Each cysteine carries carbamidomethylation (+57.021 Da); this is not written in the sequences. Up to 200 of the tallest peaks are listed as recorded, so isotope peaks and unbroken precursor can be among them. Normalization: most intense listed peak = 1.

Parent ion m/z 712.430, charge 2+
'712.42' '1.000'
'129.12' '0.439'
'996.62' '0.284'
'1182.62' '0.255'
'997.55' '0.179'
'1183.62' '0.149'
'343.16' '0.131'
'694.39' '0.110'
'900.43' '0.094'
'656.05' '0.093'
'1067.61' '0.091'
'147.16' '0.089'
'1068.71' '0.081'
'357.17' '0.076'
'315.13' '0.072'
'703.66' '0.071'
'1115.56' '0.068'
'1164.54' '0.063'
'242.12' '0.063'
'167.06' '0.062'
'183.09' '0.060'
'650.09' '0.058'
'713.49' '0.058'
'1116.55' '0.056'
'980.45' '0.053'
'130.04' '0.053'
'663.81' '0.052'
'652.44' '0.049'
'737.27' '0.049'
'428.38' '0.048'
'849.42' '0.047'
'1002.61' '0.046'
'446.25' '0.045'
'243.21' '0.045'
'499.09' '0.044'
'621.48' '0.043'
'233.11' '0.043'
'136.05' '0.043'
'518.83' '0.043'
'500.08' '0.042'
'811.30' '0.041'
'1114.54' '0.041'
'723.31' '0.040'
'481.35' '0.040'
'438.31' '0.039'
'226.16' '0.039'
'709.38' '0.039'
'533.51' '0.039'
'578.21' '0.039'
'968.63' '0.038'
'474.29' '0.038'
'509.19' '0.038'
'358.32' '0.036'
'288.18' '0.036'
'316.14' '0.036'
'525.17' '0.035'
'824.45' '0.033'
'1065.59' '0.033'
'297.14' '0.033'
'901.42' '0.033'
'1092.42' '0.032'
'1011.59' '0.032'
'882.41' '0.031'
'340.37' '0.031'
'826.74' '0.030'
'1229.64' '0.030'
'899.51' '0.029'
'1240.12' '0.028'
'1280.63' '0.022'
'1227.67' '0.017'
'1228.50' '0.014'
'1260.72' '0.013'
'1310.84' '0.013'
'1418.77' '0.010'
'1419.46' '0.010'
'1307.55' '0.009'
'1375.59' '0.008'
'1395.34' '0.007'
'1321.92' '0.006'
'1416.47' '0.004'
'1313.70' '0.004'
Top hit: IKDAPAQIVEVLK (99%)
Mods: none; Molecular formula: C65H114N16O19; Calculated mass: 1422.8446 Da; Share of listed intensity explained: 37%; Bonds covered: 8 of 12; Measured neutral mass: 1422.845 Da
Fragment ions: 129.12 is y1-18 | 147.16 is y1 | 242.12 is b2 | 357.17 is b3 | 525.17 is b5 | 578.21 is b6-18 | 656.05 is y12(2+) | 703.66 is precursor-18(2+) | 882.41 is y8-17 | 899.51 is y8 | 996.62 is y9 | 997.55 is y9 isotope | 1065.59 is b10 | 1067.61 is y10 | 1164.54 is b11 | 1182.62 is y11 | 1183.62 is y11 isotope | 1260.72 is b12-17 | 1310.84 is y12

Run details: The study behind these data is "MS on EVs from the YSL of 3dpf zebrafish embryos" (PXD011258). The sample analysed here came from Danio rerio. Conditions of this sample: material: extracellular vesicles. Peptides were generated by digestion with trypsin. MS instrument: LTQ Orbitrap | fragmentation: HCD. MS2 resolution: low (0.5 m/z tolerance).